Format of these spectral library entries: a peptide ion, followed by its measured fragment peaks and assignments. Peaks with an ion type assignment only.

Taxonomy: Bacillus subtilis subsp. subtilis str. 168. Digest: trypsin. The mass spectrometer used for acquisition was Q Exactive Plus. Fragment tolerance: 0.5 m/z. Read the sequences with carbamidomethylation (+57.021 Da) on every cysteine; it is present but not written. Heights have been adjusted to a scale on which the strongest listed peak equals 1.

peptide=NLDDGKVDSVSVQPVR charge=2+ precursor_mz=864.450
371.43,0.23 y3
430.32,0.02 a4
481.45,0.12 y4-18
498.26,0.03 b5-17
499.44,0.18 y4
515.43,0.12 b5
598.52,0.09 y5
625.32,0.04 b6-18
635.86,0.14 y12^2+
685.43,0.61 y6
686.62,0.09 y6 M+1
693.46,0.19 y13^2+
742.57,0.22 b7
743.56,0.11 b7 M+1
750.89,0.16 y14^2+
784.60,0.22 y7
871.60,0.11 y8
944.45,0.03 b9
968.73,0.06 y9-18
986.58,1.00 y9
987.57,0.26 y9 M+1
1015.57,0.05 a10
1067.70,0.03 y10-18
1085.67,0.69 y10
1086.66,0.31 y10 M+1
1112.55,0.03 b11-18
1213.83,0.13 y11
1214.68,0.05 y11 M+1
1270.83,0.13 y12
1271.83,0.09 y12 M+1
1357.78,0.13 b13
1358.65,0.07 b13 M+1
1385.78,0.05 y13
1386.89,0.04 y13 M+1
1500.95,0.05 y14
1502.06,0.05 y14 M+1
1553.87,0.03 b15
Reliability: very high

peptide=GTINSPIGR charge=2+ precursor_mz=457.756
158.15,0.03 y1-17
175.08,0.08 y1
232.12,0.24 y2
254.07,0.29 b3-18
368.19,0.10 b4-18
378.73,0.25 y7^2+
386.18,0.18 b4
473.30,0.09 b5
511.41,0.14 y5-18
529.40,0.79 y5
530.53,0.09 y5 M+1
643.48,1.00 y6
644.55,0.17 y6 M+1
665.40,0.07 b7-18
683.47,0.06 b7
722.31,0.03 b8-18
756.59,0.12 y7
757.53,0.02 y7 M+1
Reliability: very high

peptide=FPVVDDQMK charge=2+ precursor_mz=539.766
217.06,0.14 a2
245.30,0.10 b2
278.08,0.03 y2
389.24,0.08 y3-17
406.21,0.10 y3
443.33,0.06 b4
466.28,0.92 y8^2+
504.33,0.04 y4-17
558.25,0.05 b5
618.35,0.01 y5-18
636.28,0.51 y5
637.32,0.15 y5 M+1
735.37,1.00 y6
736.40,0.28 y6 M+1
801.33,0.06 b7
834.41,0.83 y7
835.44,0.36 y7 M+1
931.52,0.14 y8
932.52,0.38 b8
933.57,0.07 b8 M+1
Reliability: very high

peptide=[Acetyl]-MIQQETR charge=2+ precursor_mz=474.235
146.13,0.03 a1
175.16,0.02 y1
259.14,0.19 a2 or y2-17
269.06,0.20 b2-18
276.19,0.10 y2
331.27,0.04 y5^2+
387.78,0.08 y6^2+
405.29,0.05 y3
415.20,0.05 b3
533.30,0.21 y4
534.23,0.02 y4 M+1
643.38,0.11 y5-18
661.33,1.00 y5
662.37,0.15 y5 M+1
773.37,0.01 b6
774.52,0.03 y6
Reliability: very high

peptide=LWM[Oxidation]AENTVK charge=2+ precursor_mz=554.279
229.08,0.03 y2-17
272.16,0.08 a2
300.07,0.23 b2
404.85,0.04 y7^2+
447.27,0.10 b3
461.24,0.09 y4
498.08,0.23 y8^2+
518.16,0.09 b4
590.35,0.07 y5
591.49,0.02 y5 M+1
647.27,0.02 b5
661.37,0.44 y6
662.43,0.13 y6 M+1
744.34,0.05 b6-17
790.42,0.03 y7-18
791.35,0.04 y7-17
808.40,1.00 y7
809.51,0.25 y7 M+1
944.35,0.02 b8-17
Reliability: very high

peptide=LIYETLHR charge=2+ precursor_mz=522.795
175.13,0.05 y1
199.09,0.15 a2
226.98,0.09 b2
312.20,0.12 y2
390.17,0.04 b3
409.82,0.40 y6^2+
425.37,0.09 y3
466.26,0.07 y7^2+
526.49,0.07 y4
527.36,0.02 y4 M+1
620.48,0.02 b5
655.51,0.26 y5
656.63,0.05 y5 M+1
715.40,0.03 b6-18
800.46,0.04 y6-18
818.56,1.00 y6
819.55,0.37 y6 M+1
870.52,0.08 b7
871.59,0.03 b7 M+1
Reliability: very high